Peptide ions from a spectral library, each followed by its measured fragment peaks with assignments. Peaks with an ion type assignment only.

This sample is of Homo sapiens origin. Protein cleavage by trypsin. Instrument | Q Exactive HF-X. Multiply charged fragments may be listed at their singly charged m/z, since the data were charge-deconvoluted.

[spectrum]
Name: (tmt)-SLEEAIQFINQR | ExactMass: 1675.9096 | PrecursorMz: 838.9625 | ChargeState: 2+
101.071 <5> "Q immonium"
112.087 <3> "R-NH3 immonium"
120.081 <18> "F immonium"
175.119 <22> "y1"
230.170 <100> "tag ion"
286.151 <3> "y2-NH3"
289.206 <4> "a1"
317.202 <16> "b1"
400.193 <7> "y3-NH3"
402.291 <4> "a2"
417.220 <5> "y3"
430.286 <7> "b2"
530.303 <4> "y4"
531.335 <4> "a3"
559.329 <13> "b3"
660.377 <3> "a4"
677.372 <5> "y5"
688.372 <18> "b4"
759.409 <30> "b5"
872.491 <18> "b6"
989.552 <5> "y8"
1000.552 <17> "b7"
1118.595 <10> "y9"
1147.619 <7> "b8"
Certainty: almost certain, 99%

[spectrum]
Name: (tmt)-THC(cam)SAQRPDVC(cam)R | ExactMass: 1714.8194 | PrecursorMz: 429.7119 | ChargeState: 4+
110.071 <100> "H immonium"
112.087 <11> "R-NH3 immonium"
133.043 <43> "C(cam) immonium"
158.092 <11> "y1-NH3"
175.119 <31> "y1"
230.170 <49> "tag ion"
234.642 <8> "b2 2+"
303.223 <8> "a1"
318.124 <8> "y2-NH3"
331.218 <37> "b1"
434.218 <33> "y3"
440.282 <12> "a2"
465.734 <7> "y7 2+"
468.277 <29> "b2"
600.314 <15> "a3"
616.270 <5> "y10-NH3 2+"
646.297 <38> "y5"
1001.495 <24> "y8"
1088.527 <68> "y9"
1248.557 <36> "y10"
Certainty: almost certain, 99%

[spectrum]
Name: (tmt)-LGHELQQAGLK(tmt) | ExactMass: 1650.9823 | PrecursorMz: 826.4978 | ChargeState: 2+
110.071 <7> "H immonium"
230.170 <100> "tag ion"
315.259 <18> "a1"
324.130 <8> "internal GHE"
343.254 <22> "b1"
376.276 <39> "y1"
400.276 <15> "b2"
489.360 <8> "y2"
509.340 <14> "a3"
537.334 <21> "b3"
546.381 <28> "y3"
617.419 <28> "y4"
638.383 <11> "a4"
666.377 <36> "b4"
745.478 <16> "y5"
779.462 <16> "b5"
873.535 <6> "y6"
907.524 <6> "b6"
986.619 <9> "y7"
1035.579 <16> "b7"
1106.618 <10> "b8"
1115.663 <11> "y8"
1163.636 <6> "b9"
Certainty: almost certain, 99%